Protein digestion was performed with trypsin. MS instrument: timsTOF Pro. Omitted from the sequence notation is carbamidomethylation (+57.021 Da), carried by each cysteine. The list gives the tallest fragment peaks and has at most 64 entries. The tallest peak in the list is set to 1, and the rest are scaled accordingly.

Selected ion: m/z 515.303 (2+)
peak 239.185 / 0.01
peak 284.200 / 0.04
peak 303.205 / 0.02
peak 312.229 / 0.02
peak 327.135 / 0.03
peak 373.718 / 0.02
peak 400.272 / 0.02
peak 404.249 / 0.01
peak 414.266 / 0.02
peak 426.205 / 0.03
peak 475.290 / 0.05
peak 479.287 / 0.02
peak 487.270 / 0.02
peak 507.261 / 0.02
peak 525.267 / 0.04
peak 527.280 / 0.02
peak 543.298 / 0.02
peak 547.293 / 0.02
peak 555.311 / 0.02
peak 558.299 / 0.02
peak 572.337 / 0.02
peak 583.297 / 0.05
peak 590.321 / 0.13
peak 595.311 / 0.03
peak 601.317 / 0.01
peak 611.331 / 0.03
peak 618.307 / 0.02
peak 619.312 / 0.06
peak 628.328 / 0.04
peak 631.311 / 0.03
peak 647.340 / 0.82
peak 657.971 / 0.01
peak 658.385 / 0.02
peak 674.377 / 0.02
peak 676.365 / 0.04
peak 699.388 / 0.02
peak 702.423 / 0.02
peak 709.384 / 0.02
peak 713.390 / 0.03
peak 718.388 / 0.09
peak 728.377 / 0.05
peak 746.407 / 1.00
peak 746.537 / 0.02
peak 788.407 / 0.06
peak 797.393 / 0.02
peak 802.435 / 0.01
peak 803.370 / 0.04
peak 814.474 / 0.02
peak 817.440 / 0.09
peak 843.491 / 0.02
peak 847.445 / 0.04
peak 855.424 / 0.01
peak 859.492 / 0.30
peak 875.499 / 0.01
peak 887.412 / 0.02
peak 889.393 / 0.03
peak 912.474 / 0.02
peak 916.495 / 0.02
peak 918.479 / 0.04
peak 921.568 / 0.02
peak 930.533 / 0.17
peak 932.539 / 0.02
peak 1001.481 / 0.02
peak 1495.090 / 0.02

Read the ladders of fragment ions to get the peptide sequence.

The precursor appears at m/z 515.303 with charge 2+; its neutral mass is 1028.591 Da.

Take water plus a proton (19.018) as the start and read the y series from the C-terminus:
y? 303.205: +284.187 = a gap that may be K + R (this step gives no order)
y? 404.249: +101.044 = T
y? 475.290: +71.041 = A
y? 590.321: +115.031 = D
y? 647.340: +57.019 = G
y? 746.407: +99.067 = V
y? 859.492: +113.085 = L/I
y? 930.533: +71.041 = A
End of the y ladder to MH+: 99.07 = V

The b series is read from the N-terminus and starts from a proton (1.007):
b? 284.200: +283.193 = a gap that this step does not resolve
b? 555.311: +271.111 = a gap that may be D + R (this step gives no order)

So far the sequence reads VALVGDAT[gap 284.187], with masses in place of the unread parts. L is written for L/I.

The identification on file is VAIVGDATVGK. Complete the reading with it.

284.187: VGK, 284.185 by calculation
Peptide mass: 1028.587 Da (calculated).

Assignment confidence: confident
Fragment ions: 284.200 [b(3)] | 303.205 [y(3)] | 404.249 [y(4)] | 475.290 [y(5)] | 555.311 [b(6)] | 590.321 [y(6)] | 647.340 [y(7)] | 709.384 [b(8)-H2O] | 746.407 [y(8)] | 859.492 [y(9)] | 930.533 [y(10)]